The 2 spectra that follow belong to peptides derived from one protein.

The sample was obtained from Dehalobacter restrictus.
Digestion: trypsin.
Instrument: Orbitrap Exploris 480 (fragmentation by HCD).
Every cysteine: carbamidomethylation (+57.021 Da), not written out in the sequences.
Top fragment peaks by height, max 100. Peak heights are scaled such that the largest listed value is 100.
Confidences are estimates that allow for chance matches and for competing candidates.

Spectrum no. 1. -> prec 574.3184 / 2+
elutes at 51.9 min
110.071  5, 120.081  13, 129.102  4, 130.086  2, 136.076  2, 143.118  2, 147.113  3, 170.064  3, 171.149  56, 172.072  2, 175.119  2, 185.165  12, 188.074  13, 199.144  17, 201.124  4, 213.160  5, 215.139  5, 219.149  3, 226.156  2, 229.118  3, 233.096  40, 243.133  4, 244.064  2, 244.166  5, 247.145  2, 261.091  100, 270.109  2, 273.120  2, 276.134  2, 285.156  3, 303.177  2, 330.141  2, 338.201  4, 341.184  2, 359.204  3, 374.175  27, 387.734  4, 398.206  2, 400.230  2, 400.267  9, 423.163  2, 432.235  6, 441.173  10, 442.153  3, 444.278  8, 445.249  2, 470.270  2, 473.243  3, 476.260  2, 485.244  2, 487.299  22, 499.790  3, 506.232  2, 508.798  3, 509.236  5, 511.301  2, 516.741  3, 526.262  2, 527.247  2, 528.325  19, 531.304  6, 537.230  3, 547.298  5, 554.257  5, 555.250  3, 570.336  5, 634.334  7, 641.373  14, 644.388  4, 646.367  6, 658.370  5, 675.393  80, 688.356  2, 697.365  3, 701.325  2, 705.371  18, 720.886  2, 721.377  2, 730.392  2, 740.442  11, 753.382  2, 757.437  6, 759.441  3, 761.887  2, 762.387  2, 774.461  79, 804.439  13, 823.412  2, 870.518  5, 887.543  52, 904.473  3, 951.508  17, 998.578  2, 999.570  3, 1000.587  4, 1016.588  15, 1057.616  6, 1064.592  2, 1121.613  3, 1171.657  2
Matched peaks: y1 +K at 147.11, y2 +P at 244.17, y3 +R at 400.27, y4 +Q at 528.33, y5 +F at 675.39, y5^2 at 338.20, y6 +V at 774.46, y6^2 at 387.73, y7 +I at 887.54, y7^2 at 444.28, y8 +E at 1016.59, y8^2 at 508.80, b2 +ME at 261.09, b3 +I at 374.18, b4 +V at 473.24, b7 +FQR at 904.47, y1-H2O at 129.10, y1-NH3 at 130.09, y2-H2O at 226.16, y4-NH3 at 511.30, y5-NH3 at 658.37, y6-NH3 at 757.44, y7-NH3 at 870.52, y8-H2O at 998.58, y8-NH3 at 999.57, y8-H2O^2 at 499.79, a2 at 233.10, a4 at 445.25, int IV-CO at 185.17, int IV at 213.16, int EI-CO at 215.14, int VF-CO at 219.15, int EI at 243.13, int VF at 247.15, int FQ at 276.13, int FQR at 432.24, int VFQR at 531.30, F immonium at 120.08
Likeliest peptide: MEIVFQRPK (near certain)
Further peaks fit a co-eluting peptide: VVEGTNGLFVAM[Oxidation]PSRK (3+, m/z 574.31): b2 at 199.14, y4 at 487.30, y5 at 634.33, y6 at 705.37, y7 at 804.44, y8 at 951.51, y9 at 1064.59, y10 at 1121.61

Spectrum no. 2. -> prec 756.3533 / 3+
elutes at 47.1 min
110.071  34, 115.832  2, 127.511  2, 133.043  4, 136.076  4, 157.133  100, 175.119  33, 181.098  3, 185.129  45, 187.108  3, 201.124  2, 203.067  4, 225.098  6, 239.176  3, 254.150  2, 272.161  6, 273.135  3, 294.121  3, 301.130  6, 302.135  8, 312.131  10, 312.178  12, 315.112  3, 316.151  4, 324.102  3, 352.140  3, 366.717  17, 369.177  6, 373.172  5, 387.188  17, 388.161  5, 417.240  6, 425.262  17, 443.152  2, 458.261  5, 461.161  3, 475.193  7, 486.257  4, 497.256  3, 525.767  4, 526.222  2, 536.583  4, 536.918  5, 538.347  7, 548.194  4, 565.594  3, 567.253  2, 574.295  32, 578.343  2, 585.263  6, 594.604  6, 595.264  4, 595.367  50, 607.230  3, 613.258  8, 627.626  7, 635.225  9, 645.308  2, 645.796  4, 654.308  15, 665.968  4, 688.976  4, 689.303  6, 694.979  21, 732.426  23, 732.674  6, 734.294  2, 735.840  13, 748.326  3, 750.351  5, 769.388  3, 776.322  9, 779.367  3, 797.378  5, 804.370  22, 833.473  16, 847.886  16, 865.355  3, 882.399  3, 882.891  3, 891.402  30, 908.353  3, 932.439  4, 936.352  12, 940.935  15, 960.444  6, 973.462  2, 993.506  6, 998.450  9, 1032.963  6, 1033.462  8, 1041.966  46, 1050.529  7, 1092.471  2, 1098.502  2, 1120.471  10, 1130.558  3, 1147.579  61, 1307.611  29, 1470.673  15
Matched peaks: y1 +R at 175.12, y2 +H at 312.18, y3 +I at 425.26, y4 +I at 538.35, y5 +G at 595.37, y6 +H at 732.43, y6^2 at 366.72, y7 +T at 833.47, y7^2 at 417.24, y8 +C at 993.51, y8^2 at 497.26, y9 +G at 1050.53, y9^2 at 525.77, y10 +P at 1147.58, y10^2 at 574.30, y11 +C at 1307.61, y11^2 at 654.31, y12 +Y at 1470.67, y12^2 at 735.84, y13^2 +H at 804.37, y14^2 +S at 847.89, y15^2 +S at 891.40, y16^2 +V at 940.94, y17^2 +D at 998.45, y17^3 at 665.97, y18^2 +S at 1041.97, y18^3 at 694.98, y19^2 +L at 1098.50, y19^3 at 732.67, b2 +AL at 185.13, b3 +S at 272.16, b4 +D at 387.19, b5 +V at 486.26, b8 +SSH at 797.38, b9 +Y at 960.44, b10 +C at 1120.47, b16^2 at 865.36, y5-NH3 at 578.34, y10-NH3 at 1130.56, y11-H2O^2 at 645.31, y11-NH3^2 at 645.80, y15-H2O^2 at 882.40, y15-NH3^2 at 882.89, y18-H2O^2 at 1032.96, y18-NH3^2 at 1033.46, b3-H2O at 254.15, b4-H2O at 369.18, b8-H2O at 779.37, a2 at 157.13, a5 at 458.26, a8 at 769.39, a10 at 1092.47, parent-H2O^3 at 750.35, int VS at 187.11, int LS at 201.12, int SD at 203.07, int SH at 225.10, int HY-CO at 273.14, int SSH-H2O at 294.12, int HY at 301.13, int SDV at 302.14, int SSH at 312.13, int CPG at 315.11, int LSD at 316.15, int YC at 324.10, int SHY at 388.16, int HYC at 461.16, int SSHY at 475.19, int SHYC at 548.19, H immonium at 110.07, C(cam) immonium at 133.04, Y immonium at 136.08
Likeliest peptide: ALSDVSSHYCPGCTHGIIHR (near certain)

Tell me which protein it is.
2-oxoglutarate oxidoreductase (GQ588_09200, A0A857DIN1).

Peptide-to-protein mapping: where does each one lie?
MEIVFQRPK (1-9), ALSDVSSHYCPGCTHGIIHR (10-29).

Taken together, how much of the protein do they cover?
29 of 247 residues, which is 12%.